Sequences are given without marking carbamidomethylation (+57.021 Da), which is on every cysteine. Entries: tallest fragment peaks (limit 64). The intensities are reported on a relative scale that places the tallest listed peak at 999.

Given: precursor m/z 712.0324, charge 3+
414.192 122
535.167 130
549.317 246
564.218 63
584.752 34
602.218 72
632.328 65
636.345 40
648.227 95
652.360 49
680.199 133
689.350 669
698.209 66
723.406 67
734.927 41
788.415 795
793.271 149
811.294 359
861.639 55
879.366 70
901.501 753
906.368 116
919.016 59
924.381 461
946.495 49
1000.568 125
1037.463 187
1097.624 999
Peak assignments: y11++ 549.32; y6+ 632.33; b6+ 648.23; y7+ 689.35; y14-H2O++ 734.93; y8+ 788.42; b7+ 811.29; y9+ 901.50; b8-H2O+ 906.37; b8+ 924.38; y10+ 1000.57; b9+ 1037.46; y11+ 1097.62
Proposed sequence: ISCDGDYLLPVIVGDAAVEK
Estimated probability: 0.90
Share of listed intensity explained: 81%
Bonds covered: 9 of 19
Neutral mass: 2133.075 Da
Residues the ladder does not order: I1-D6, D15-K20

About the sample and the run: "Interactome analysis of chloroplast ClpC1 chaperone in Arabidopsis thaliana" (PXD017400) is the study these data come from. Sample from Arabidopsis thaliana. Sample details: material: rosette leaf, StrepTactin affinity eluate. The protease used was trypsin. Acquired on Q Exactive.